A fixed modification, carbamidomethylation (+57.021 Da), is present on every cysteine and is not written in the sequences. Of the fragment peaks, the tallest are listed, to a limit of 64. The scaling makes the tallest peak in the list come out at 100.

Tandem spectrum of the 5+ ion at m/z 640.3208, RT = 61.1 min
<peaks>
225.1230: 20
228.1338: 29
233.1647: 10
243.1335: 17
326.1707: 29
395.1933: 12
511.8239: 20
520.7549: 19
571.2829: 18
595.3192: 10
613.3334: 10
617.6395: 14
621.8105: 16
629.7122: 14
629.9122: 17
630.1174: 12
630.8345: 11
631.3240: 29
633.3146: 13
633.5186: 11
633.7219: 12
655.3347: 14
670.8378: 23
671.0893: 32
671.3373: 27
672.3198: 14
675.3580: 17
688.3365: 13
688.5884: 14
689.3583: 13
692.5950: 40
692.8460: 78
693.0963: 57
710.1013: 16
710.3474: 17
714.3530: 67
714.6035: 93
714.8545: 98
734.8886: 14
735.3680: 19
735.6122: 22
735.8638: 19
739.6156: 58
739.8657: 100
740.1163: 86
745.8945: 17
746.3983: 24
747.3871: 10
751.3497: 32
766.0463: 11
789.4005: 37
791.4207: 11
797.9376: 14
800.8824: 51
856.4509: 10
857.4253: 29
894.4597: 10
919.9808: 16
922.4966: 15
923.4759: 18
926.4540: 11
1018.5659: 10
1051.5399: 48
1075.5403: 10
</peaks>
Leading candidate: ELTSSGGPTKFEIHIVAQFDNHNSQVWR (strong, 90%)
Mods: none | Chemical formula: C142H213N41O44 | Monoisotopic mass: 3196.5690 Da | Intensity explained: 17% | Bond coverage: 10 of 27 | Observed mass: 3196.568 Da | Order not fixed by the main ion series: E1-L2, T3-E12, A17-D20, S24-R28
What each peak is:
225.1230 → b2-H2O+
243.1335 → b2+
326.1707 → b3-H2O+
520.7549 → y8++
617.6395 → y15+++
655.3347 → y16+++
675.3580 → y5+
751.3497 → y12++
789.4005 → y6+
800.8824 → y13++
857.4253 → y14++
926.4540 → y7+

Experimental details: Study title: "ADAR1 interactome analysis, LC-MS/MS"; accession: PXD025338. The material is from Homo sapiens. Sample details: strain: HEK-293T; material: cells. The digest was prepared with trypsin. Measured on Q Exactive (HCD).